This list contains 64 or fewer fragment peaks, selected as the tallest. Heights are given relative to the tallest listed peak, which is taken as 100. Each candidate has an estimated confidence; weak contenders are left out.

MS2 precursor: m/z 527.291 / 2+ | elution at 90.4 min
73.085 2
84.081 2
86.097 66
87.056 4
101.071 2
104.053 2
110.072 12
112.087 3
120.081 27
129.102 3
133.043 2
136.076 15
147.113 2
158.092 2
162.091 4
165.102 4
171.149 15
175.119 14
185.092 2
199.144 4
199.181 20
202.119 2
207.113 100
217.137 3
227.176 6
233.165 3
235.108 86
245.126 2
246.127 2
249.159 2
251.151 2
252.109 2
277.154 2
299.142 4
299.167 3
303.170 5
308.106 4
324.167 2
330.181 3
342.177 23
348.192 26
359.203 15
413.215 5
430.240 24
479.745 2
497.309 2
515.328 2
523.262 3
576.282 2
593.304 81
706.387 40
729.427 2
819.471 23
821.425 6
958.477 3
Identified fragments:
m/z 86.097: L/I immonium
m/z 112.087: R-NH3 immonium
m/z 120.081: F immonium
m/z 136.076: Y immonium
m/z 158.092: y1-NH3
m/z 175.119: y1
m/z 185.092: int PS
m/z 199.181: int LI-CO
m/z 207.113: a2
m/z 227.176: int LI
m/z 235.108: b2
m/z 245.126: y2-NH3
m/z 249.159: int IY-CO
m/z 277.154: int IY
m/z 330.181: b3-H2O
m/z 342.177: y3-NH3
m/z 348.192: b3
m/z 359.203: y3
m/z 413.215: y4-NH3
m/z 430.240: y4
m/z 576.282: y5-NH3
m/z 593.304: y5
m/z 706.387: y6
m/z 819.471: y7
Possible peptides:
- SFLIYAPSR - 0.99
Mods: none
Formula: C50H76N12O13
Theoretical neutral mass: 1052.5655 Da
Intensity explained: 85%
Bonds covered: 6 of 8
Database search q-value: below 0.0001
Neutral mass: 1052.567 Da
Residues the ladder does not order: S1-F2, P7-S8

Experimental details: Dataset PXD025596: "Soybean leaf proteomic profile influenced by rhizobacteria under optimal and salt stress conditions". The analysed material came from Glycine max. Recorded for this sample: material: leaf; setting: growth chamber, vermiculite; time: 28 days after planting. Proteolysis: trypsin. Acquisition instrument: Q Exactive HF.